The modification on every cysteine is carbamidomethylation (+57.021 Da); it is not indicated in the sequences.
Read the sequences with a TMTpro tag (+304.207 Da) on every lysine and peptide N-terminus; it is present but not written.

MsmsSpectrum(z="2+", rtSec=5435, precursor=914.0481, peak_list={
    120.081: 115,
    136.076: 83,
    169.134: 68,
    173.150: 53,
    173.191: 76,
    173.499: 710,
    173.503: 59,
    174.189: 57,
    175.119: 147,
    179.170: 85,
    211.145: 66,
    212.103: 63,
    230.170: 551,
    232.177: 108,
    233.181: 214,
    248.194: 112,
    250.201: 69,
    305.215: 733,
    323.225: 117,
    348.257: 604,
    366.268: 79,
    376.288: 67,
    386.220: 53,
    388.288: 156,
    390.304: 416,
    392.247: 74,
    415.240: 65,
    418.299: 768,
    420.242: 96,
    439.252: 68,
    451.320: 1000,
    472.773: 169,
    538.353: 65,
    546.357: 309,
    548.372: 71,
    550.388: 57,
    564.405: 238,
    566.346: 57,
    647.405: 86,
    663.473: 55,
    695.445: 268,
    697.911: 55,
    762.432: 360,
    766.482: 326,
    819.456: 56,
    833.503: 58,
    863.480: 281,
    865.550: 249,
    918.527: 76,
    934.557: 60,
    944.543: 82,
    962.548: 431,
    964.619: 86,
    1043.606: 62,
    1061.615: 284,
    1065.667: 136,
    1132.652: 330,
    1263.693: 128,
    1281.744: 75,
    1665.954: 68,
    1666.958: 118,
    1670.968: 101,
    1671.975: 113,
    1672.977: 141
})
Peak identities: 451.32 y1, 418.30 b1, 305.22 intact tag, 962.55 b6, 390.30 a1, 762.43 b4, 1132.65 b8, 766.48 y4, 546.36 b2, 1061.62 b7, 863.48 b5, 695.45 y3, 865.55 y5, 564.41 y2, 1065.67 y7, 1263.69 b9, 647.41 b3, 964.62 y6, 944.54 b6-H2O, 1281.74 y9, 415.24 int. VAML, 1043.61 b7-H2O, 934.56 a6
Likeliest peptide: IQTDTVVAMLK
Match probability: 99%
PTMs: only the fixed ones
Monoisotopic mass: 1826.0833 Da
Precursor error: -0.9 ppm
Matched intensity: 57%
Order not shown by the fragments: none

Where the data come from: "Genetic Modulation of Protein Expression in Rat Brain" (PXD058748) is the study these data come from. The sample derives from Rattus norvegicus. Conditions of this sample: material: whole brain. Proteolysis was carried out with trypsin. Instrument: Orbitrap Fusion (fragmentation by HCD).